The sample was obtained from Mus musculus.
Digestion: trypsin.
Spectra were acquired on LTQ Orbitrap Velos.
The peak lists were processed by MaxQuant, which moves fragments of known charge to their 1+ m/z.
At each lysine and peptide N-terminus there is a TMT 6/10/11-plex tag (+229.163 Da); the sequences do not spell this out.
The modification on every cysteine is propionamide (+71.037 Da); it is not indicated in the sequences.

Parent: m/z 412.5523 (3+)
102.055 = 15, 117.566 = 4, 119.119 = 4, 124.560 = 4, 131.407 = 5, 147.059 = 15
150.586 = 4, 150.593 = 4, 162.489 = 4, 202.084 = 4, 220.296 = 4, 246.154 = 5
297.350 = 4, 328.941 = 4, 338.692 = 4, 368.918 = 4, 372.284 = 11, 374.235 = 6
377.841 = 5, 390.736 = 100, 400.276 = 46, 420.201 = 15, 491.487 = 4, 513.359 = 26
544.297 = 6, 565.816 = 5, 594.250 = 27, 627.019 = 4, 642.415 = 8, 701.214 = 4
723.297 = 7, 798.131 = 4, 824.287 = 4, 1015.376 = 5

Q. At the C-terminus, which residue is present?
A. It is arginine (R).

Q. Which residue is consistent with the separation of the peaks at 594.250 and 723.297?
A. Spacing 129.047 -> glutamate (E), residue mass 129.043.

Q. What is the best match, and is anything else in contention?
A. {"GLLECCAR": "very high"}

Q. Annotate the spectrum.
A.
* 246.154 = y2
* 420.201 = y3
* 594.250 = y4
* 723.297 = y5
* 400.276 = b2
* 513.359 = b3
* 642.415 = b4
* 372.284 = a2
* 102.055 = imm E

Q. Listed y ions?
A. y2, y3, y4 and y5.

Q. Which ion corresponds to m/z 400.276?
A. mz=400.276; ion=b2; description=the first 2 residues (GL), charge 1+

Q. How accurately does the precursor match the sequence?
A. The computed m/z is 412.5528; the error is therefore -1.2 ppm.

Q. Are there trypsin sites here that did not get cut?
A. Missed sites: 0.